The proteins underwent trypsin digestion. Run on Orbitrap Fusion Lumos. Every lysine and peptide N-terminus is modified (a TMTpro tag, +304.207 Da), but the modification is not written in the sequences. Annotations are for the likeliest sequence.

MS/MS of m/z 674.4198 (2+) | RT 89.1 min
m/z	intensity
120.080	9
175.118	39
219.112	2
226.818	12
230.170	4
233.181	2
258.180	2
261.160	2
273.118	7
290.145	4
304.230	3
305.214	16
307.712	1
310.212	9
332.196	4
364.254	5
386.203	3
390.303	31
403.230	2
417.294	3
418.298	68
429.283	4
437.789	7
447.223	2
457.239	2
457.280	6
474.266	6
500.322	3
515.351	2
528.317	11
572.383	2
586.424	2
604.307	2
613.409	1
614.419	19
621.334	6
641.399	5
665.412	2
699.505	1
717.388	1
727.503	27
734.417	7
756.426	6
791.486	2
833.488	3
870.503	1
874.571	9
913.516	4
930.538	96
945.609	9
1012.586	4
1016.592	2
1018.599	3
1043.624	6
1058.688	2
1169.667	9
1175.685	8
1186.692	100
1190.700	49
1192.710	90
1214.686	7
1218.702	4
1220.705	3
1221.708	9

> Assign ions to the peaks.
930.538: y8
418.298: b1
175.118: y1
390.303: a1
727.503: b4
614.419: b3
305.214: whole tag
528.317: int. PVLFA
945.609: b6
310.212: int. PVL
120.080: immonium F
874.571: b5
273.118: y2-NH3
734.417: y6
457.280: int. PVLF
474.266: y4
621.334: y5
641.399: int. PVLFAI
913.516: y8-NH3
332.196: int. LFA
290.145: y2
833.488: y7
386.203: y3-NH3
403.230: y3
586.424: a3
604.307: y5-NH3
515.351: b2
447.223: int. FAID
219.112: int. FA
1058.688: b7
457.239: y4-NH3
665.412: parent-H2O^2+
261.160: int. LF
699.505: a4
717.388: y6-NH3

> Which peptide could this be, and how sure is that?
LPVLFAIDR
Conf.: firm
Alternative assignments: none

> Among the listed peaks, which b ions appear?
b1, b2, b3, b4, b5, b6 and b7.

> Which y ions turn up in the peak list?
y1, y2, y3, y4, y5, y6, y7 and y8.

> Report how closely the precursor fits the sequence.
The error is +0.3 ppm relative to the theoretical m/z of 674.4196.